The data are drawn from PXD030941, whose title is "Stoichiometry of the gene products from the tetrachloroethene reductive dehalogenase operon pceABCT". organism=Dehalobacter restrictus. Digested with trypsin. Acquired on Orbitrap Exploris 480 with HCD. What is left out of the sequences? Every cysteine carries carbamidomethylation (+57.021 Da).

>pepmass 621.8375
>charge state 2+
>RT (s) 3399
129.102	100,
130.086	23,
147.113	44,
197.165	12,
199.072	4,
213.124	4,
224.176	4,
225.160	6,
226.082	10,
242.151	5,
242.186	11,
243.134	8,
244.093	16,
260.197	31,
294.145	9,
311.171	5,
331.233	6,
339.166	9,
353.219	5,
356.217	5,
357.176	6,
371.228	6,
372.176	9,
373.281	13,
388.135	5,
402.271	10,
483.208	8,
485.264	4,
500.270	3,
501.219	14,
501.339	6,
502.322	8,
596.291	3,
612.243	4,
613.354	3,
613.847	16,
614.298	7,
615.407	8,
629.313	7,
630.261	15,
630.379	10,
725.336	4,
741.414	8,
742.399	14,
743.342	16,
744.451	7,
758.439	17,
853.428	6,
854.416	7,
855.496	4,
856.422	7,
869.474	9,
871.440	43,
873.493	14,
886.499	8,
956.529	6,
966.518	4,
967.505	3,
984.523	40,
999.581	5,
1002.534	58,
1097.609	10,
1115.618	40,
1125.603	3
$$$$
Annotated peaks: 147.113 = y1 +K, 260.197 = y2 +L, 331.233 = y3 +A, 402.271 = y4 +A, 501.339 = y5 +V, 630.379 = y6 +E, 758.439 = y7 +Q, 886.499 = y8 +Q, 999.581 = y9 +L, 244.093 = b2 +EN, 357.176 = b3 +L, 129.102 = y1-H2O, 130.086 = y1-NH3, 613.354 = y6-NH3, 741.414 = y7-NH3, 869.474 = y8-NH3, 226.082 = b2-H2O, 339.166 = b3-H2O, 242.151 = int. VAA
Proposed peptide: ENLQQEVAALK
Posterior probability: 99%
Runners-up: none in contention
Chemical formula: C53H91N15O19
Source protein: Bifunctional protein FolD (folD, A0A857DF67)
Residues: 16-26
Order taken from the database: E1-N2
Probably co-isolated: KLEEELEILK [z=2] - 242.186 = b2, 371.228 = b3, 373.281 = y3, 500.270 = b4, 502.322 = y4, 615.407 = y5, 629.313 = b5, 742.399 = b6, 744.451 = y6, 871.440 = b7, 873.493 = y7, 984.523 = b8, 1002.534 = y8, 1097.609 = b9, 1115.618 = y9